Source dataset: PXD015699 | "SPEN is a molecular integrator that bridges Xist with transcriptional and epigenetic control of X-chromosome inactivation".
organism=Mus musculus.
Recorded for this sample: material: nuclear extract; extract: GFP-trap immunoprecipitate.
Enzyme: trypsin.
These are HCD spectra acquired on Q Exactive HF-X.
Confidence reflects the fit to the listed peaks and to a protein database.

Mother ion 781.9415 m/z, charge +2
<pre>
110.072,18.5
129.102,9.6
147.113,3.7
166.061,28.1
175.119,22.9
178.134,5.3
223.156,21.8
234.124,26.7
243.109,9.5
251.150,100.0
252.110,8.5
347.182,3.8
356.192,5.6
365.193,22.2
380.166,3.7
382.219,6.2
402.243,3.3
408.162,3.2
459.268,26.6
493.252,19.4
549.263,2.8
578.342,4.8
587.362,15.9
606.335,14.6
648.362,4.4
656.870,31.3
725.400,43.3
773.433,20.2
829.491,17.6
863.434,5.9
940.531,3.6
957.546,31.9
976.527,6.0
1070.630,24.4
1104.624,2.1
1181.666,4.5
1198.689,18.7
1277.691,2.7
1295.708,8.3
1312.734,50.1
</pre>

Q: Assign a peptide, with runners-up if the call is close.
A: {"LHNQLQELKGNIR": "almost certain"}

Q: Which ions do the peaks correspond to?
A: 251.150: b2, 1312.734: y11, 725.400: y12++, 957.546: y8, 656.870: y11++, 459.268: y4, 1070.630: y9, 175.119: y1, 365.193: b3, 223.156: a2, 773.433: p-NH3++, 493.252: b4, 1198.689: y10, 110.072: immonium H, 829.491: y7, 587.362: y5, 606.335: b5, 243.109: internal-NQ, 252.110: internal-HN, 1295.708: y11-NH3, 976.527: b8, 863.434: b7, 356.192: internal-NQL, 578.342: a5, 1181.666: y10-NH3, 648.362: y11-NH3++, 347.182: b3-H2O, 380.166: internal-HNQ, 402.243: y3, 1104.624: b9